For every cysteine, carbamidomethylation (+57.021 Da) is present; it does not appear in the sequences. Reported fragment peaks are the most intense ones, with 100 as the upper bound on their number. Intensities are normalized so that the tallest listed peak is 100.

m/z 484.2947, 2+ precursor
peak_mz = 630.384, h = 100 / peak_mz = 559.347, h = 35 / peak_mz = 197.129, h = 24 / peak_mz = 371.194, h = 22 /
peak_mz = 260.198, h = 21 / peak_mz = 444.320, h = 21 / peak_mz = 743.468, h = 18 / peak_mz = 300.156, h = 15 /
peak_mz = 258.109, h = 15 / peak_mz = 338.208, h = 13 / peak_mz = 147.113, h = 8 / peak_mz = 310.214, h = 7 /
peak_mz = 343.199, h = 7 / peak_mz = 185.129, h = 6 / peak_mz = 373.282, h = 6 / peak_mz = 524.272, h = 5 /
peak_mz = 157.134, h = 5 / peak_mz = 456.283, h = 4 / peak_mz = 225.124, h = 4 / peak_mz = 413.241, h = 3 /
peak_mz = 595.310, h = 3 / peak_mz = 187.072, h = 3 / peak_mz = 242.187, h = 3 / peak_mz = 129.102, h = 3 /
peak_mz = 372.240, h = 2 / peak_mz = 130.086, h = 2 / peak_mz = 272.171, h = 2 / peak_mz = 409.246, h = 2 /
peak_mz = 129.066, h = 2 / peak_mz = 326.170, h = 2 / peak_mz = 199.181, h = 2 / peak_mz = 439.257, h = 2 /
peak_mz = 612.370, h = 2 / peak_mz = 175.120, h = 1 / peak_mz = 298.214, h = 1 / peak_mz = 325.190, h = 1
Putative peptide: [Gln->pyro-Glu]-QIIADALLK (0.99)
Mods: cyclisation to pyroglutamate on the N-terminus | Formula: C45H78N10O13 | Matched intensity: 94% | Backbone bonds with an ion: 7 of 8 | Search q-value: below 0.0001 | Source protein: V-type proton ATPase 16 kDa proteolipid subunit c 1 (vha-1, Q21898)
Assigned peaks: 129.102 is y1-H2O, 130.086 is y1-NH3, 147.113 is y1, 157.134 is int. IA-CO, 185.129 is int. IA, 187.072 is int. AD, 197.129 is a2, 225.124 is b2, 242.187 is y2-H2O, 258.109 is int. ADA, 260.198 is y2, 298.214 is int. IIA, 300.156 is int. IAD, 310.214 is a3, 338.208 is b3, 371.194 is int. IADA, 372.240 is y7²⁺, 373.282 is y3, 409.246 is b4, 413.241 is int. IIAD, 444.320 is y4, 524.272 is b5, 559.347 is y5, 595.310 is b6, 612.370 is y6-H2O, 630.384 is y6, 743.468 is y7

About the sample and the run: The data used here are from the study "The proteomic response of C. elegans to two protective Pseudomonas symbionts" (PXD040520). The origin of the sample is Caenorhabditis elegans. Digestion was done with trypsin. The instrument was Orbitrap Fusion Lumos, and the fragmentation method was HCD.